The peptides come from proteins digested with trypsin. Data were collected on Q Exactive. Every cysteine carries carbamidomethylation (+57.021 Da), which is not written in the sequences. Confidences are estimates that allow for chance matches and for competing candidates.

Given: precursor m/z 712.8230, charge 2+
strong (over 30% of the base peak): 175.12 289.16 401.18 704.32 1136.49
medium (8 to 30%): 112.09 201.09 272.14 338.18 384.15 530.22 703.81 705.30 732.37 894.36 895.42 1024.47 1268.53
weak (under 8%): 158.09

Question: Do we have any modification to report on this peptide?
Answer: The answer is no.

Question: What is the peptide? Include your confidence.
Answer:
* REDEYGGSLENR 99%

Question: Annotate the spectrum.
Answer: 175.12: y1, 289.16: y2, 732.37: y7, 895.42: y8, 1024.47: y9, 1268.53: y11, 401.18: b3, 530.22: b4, 894.36: b8, 1136.49: b10, 158.09: y1-NH3, 272.14: y2-NH3, 384.15: b3-NH3, 703.81: prec-H2O^2, 704.32: prec-NH3^2, 112.09: immonium R-NH3